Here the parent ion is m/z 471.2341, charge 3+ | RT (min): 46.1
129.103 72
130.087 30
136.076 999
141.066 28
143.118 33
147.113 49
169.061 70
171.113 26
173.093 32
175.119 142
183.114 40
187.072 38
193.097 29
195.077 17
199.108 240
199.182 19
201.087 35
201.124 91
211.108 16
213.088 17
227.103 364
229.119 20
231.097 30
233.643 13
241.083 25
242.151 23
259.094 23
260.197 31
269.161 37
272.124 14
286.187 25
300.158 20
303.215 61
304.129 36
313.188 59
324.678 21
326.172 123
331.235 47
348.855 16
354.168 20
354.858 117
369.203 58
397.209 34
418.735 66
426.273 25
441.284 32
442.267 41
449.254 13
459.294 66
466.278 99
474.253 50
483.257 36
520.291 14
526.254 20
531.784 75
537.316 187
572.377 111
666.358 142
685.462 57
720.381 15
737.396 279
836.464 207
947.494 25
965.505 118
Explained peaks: 136.08: immonium Y | 143.12: internal VA-CO | 169.06: b2-H2O | 171.11: internal VA | 173.09: internal AE-CO | 175.12: y1 | 187.07: b2 | 199.11: internal PE-CO | 201.09: internal AE | 201.12: internal EV-CO | 211.11: internal EV-H2O | 227.10: internal PE | 229.12: internal EV | 233.64: y3^2 | 269.16: y4^2 | 272.12: internal AEA | 286.19: y2-NH3 | 300.16: internal EVA | 303.22: y2 | 324.68: y5-H2O^2 | 326.17: internal PEV | 354.86: y9^3 | 369.20: y6^2 | 397.21: internal PEVA | 418.74: y7^2 | 449.25: y3-NH3 | 466.28: y3 | 474.25: y8-H2O^2 | 483.26: y8^2 | 520.29: y4-NH3 | 526.25: internal PEVAE | 531.78: y9^2 | 537.32: y4 | 666.36: y5 | 737.40: y6 | 836.46: y7 | 947.49: y8-H2O | 965.51: y8
Potential peptides: {"EGYPEVAEAYKR": "confident"}
Formula: C63H94N16O21 | Calculated monoisotopic mass: 1410.6779 Da | Precursor error: +1.8 ppm | Share of listed intensity explained: 81% | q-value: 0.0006 | Measured neutral mass: 1410.680 Da | Order taken from the database: E1-G2

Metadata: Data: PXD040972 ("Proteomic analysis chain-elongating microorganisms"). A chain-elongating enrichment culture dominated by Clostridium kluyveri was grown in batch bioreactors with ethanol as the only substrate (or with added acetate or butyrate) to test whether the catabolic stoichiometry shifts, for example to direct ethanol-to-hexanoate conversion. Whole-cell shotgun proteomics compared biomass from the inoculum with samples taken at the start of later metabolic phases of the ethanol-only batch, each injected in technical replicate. Sample details: organism: Clostridium kluyveri-dominated enrichment culture; material: cell pellet; medium: mineral medium. Digestion protease: trypsin. The instrument was Q Exactive, and the fragmentation method was HCD.